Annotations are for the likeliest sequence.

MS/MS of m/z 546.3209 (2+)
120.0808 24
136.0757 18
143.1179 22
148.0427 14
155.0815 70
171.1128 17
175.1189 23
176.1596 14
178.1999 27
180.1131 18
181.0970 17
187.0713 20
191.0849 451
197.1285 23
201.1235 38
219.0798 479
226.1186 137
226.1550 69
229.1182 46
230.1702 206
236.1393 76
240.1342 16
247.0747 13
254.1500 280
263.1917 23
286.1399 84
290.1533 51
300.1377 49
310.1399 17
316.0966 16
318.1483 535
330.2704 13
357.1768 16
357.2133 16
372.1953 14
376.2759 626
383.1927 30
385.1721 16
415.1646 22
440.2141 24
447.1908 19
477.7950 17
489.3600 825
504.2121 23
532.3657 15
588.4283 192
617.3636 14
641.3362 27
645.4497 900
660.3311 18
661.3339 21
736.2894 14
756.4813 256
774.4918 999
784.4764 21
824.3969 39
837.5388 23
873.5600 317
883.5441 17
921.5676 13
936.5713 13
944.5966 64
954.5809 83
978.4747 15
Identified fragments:
* 143.1179 = internal-AV-CO
* 155.0815 = b2-CH4SO+
* 171.1128 = internal-AV
* 187.0713 = internal-EG
* 191.0849 = a2+
* 201.1235 = internal-VE-CO
* 219.0798 = b2+
* 229.1182 = internal-VE
* 230.1702 = whole tag
* 254.1500 = b3-CH4SO+
* 286.1399 = internal-VEG
* 290.1533 = a3+
* 300.1377 = b3-H2O+
* 318.1483 = b3+
* 357.1768 = internal-AVEG
* 376.2759 = y1+
* 383.1927 = b4-CH4SO+
* 440.2141 = b5-CH4SO+
* 447.1908 = b4+
* 489.3600 = y2+
* 504.2121 = b5+
* 588.4283 = y3+
* 645.4497 = y4+
* 756.4813 = y5-H2O+
* 774.4918 = y5+
* 873.5600 = y6+
* 944.5966 = y7+
Ranked matches: {"M[Oxidation]AVEGVLK[TMT6plex]": "very strong, 99%"}
Chemical formula: C45[13C]4H87N10[15N]O14S
Calculated mass: 1090.6259 Da
Mass error: +1.2 ppm
Explained intensity: 87%
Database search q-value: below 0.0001
Species: Mus musculus

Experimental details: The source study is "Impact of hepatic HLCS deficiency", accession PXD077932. Source species: Mus musculus. Sample conditions: run type: fraction series; material: liver; genotype: Hlcs floxed; time: 24 h fasted; tmt mix: eGFP-injected control and iCre-injected Hlcs liver knockout; fraction: 23. The digest was prepared with trypsin. Acquired on Orbitrap Fusion Lumos with HCD.